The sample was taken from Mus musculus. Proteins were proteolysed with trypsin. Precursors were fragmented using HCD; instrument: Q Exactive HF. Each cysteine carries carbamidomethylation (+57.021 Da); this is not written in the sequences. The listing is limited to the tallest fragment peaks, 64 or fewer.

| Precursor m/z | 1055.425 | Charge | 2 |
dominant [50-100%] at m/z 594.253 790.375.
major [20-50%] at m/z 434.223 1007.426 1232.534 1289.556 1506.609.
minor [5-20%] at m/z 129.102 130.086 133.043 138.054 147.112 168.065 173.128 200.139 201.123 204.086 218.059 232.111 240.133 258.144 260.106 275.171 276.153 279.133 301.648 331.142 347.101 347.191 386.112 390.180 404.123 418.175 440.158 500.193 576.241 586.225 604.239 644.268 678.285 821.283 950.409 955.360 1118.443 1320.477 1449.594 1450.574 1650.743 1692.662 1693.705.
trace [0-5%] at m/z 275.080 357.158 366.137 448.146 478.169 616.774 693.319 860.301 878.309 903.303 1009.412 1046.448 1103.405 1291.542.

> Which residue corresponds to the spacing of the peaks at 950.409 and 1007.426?
They sit 57.017 apart, and that matches glycine (G) (residue mass 57.021).

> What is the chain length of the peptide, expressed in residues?
Number of residues: 20.

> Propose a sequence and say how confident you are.
1) SLGCGEGCGPQGCPVCSAEK, 99%

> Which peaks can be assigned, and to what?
{"129.102": "y1-18", "130.086": "y1-17", "133.043": "imm(C(cam))", "147.112": "y1", "173.128": "a2", "201.123": "b2", "218.059": "int GC", "232.111": "int VC-28", "240.133": "b3-18", "258.144": "b3", "260.106": "int VC", "275.080": "int GCG", "276.153": "y2", "331.142": "int LGC", "347.101": "int CGE", "347.191": "y3", "357.158": "int CPV", "390.180": "a4", "404.123": "int GCGE", "418.175": "b4", "434.223": "y4", "448.146": "int CSAE", "576.241": "y5-18", "586.225": "b6-18", "594.253": "y5", "604.239": "b6", "616.774": "y11^2", "644.268": "int PVCSAE", "693.319": "y6", "790.375": "y7", "821.283": "b8", "860.301": "b9-18", "878.309": "b9", "950.409": "y8", "955.360": "y18^2", "1007.426": "y9", "1232.534": "y11", "1289.556": "y12", "1320.477": "b13", "1449.594": "y13", "1506.609": "y14", "1692.662": "y16"}

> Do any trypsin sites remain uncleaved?
No missed cleavages.